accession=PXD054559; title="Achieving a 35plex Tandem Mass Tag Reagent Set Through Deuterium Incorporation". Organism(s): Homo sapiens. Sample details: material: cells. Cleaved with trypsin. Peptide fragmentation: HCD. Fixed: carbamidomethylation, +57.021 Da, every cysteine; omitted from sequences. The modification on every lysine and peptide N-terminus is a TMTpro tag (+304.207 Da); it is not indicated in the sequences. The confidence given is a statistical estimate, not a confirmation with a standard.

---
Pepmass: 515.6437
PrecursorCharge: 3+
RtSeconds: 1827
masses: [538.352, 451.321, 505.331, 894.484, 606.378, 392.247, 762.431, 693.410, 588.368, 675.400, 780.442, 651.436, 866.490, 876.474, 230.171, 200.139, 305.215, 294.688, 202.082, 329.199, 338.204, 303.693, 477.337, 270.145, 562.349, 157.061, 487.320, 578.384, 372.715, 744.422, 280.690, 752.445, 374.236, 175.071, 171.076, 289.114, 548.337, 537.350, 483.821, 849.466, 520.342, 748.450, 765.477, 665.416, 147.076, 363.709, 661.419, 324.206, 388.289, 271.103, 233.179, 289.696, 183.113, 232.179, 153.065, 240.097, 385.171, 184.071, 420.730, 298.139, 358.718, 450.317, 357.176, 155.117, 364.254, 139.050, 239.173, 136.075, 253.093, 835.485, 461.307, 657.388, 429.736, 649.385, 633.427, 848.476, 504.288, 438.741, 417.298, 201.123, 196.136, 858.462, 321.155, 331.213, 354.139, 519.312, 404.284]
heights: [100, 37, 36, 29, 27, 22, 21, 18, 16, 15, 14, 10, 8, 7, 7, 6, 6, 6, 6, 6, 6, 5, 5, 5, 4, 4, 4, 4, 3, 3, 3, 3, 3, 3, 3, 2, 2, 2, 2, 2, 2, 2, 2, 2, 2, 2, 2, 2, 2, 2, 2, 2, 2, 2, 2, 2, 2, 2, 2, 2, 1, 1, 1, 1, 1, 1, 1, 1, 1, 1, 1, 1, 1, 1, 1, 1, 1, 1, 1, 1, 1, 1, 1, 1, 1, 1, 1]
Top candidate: SLTSSNISK (confidence 0.99)
Elemental formula: C54[13C]14H119N13[15N]4O22; Mass error: +1.7 ppm; Share of listed intensity explained: 78%; Bond coverage: 8 of 8; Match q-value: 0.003; Species: Homo sapiens; Observed mass: 1543.909 Da
Matched peaks:
| m/z | ion |
|---|---|
| 538.352 | y2 |
| 451.321 | y1 |
| 505.331 | b2 |
| 894.484 | b6 |
| 606.378 | b3 |
| 392.247 | b1 |
| 762.431 | b5-H2O |
| 693.410 | b4 |
| 588.368 | b3-H2O |
| 675.400 | b4-H2O |
| 780.442 | b5 |
| 651.436 | y3 |
| 866.490 | a6 |
| 876.474 | b6-H2O |
| 305.215 | cleaved tag |
| 202.082 | internal SN |
| 477.337 | a2 |
| 157.061 | internal SS-H2O |
| 487.320 | b2-H2O |
| 578.384 | a3 |
| 752.445 | a5 |
| 374.236 | y4-H2O^2+ |
| 175.071 | internal SS |
| 289.114 | internal SSN |
| 520.342 | y2-H2O |
| 748.450 | y4-NH3 |
| 765.477 | y4 |
| 665.416 | a4 |
| 147.076 | internal SS-CO |
| 271.103 | internal SSN-H2O |
| 183.113 | internal IS-H2O |
| 184.071 | internal SN-H2O |
| 364.254 | a1 |
| 835.485 | y5-NH3 |
| 633.427 | y3-H2O |
| 201.123 | internal IS |